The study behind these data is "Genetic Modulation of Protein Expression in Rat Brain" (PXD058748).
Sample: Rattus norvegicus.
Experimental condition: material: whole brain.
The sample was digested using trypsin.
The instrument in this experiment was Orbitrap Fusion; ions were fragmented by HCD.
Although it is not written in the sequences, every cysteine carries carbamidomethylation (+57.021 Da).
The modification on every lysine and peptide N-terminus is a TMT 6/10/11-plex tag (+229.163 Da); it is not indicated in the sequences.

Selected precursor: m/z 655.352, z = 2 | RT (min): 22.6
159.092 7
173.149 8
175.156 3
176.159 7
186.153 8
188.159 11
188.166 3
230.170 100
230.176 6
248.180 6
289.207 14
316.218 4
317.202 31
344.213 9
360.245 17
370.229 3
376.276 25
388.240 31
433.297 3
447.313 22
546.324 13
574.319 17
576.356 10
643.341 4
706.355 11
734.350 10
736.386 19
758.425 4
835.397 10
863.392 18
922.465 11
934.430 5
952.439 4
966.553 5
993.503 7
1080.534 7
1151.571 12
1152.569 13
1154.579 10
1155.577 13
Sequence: SAWCEAK - 99%
Modifications: only the fixed ones
Formula: C52[13C]8H94N12[15N]2O16S
Calculated monoisotopic mass: 1308.6902 Da
Matched intensity: 73%
Bond coverage: 6 of 6
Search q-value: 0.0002
Protein match: Neuroblastoma suppressor of tumorigenicity 1 (Nbl1, Q06880)
Species: Rattus norvegicus
Neutral mass: 1308.689 Da
Residues whose order the peaks leave open: none
Ion assignments: imm W 159.09, tag ion 230.17, a1 289.21, b1 317.20, a2 360.25, b2-H2O 370.23, y1 376.28, b2 388.24, y2 447.31, a3 546.32, b3 574.32, y3 576.36, a4 706.36, b4 734.35, y4 736.39, a5 835.40, b5 863.39, y5 922.47, b6 934.43, y6 993.50